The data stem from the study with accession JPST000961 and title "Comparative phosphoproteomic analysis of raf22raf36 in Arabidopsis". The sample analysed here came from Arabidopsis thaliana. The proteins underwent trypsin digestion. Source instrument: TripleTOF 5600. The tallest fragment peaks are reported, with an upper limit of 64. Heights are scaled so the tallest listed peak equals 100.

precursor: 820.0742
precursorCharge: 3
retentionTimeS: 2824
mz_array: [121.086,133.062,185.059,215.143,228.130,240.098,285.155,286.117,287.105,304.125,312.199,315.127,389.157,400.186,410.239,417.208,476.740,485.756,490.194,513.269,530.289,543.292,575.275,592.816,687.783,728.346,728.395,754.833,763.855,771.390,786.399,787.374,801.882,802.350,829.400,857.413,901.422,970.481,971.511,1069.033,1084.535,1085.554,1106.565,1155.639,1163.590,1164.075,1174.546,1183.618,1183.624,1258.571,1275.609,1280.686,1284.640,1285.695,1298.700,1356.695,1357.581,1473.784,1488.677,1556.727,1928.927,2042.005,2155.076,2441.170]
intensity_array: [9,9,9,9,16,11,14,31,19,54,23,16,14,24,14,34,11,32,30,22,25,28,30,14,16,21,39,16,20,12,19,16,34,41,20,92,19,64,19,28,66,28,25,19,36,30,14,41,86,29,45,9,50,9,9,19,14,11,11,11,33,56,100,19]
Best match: GRDTLGQEINVTC(+57.02)EVQQLLGNN 0.99
Mods: carbamidomethylation on C13 | Monoisotopic mass: 2457.1918 Da | Explained intensity: 58% | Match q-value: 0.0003 | Protein match: ATP synthase subunit beta, chloroplastic (atpB, P19366) | Position in protein: 51-72 | Specificity: one end was not made by the enzyme
Peak labels: y(1) (133.062), y(3) (304.125), y(4) (417.208), y(5) (530.289), y(7) (786.399), y(10) (1174.546), y(11) (1275.609), b(5) (543.292), b(8) (857.413), b(9) (970.481), b(9)^2 (485.756), b(10) (1084.535), b(11) (1183.618), b(12) (1284.640), b(14)^2 (787.374), b(17) (1928.927), b(18) (2042.005), b(19) (2155.076), b(20)^2 (1106.565), b(21)^2 (1163.590), y(3)-18 (286.117), y(4)-17 (400.186), y(5)-17 (513.269), y(11)-17 (1258.571), b(9)-18^2 (476.740), b(14)-17 (1556.727), b(19)-18^2 (1069.033), LGN internal (285.155)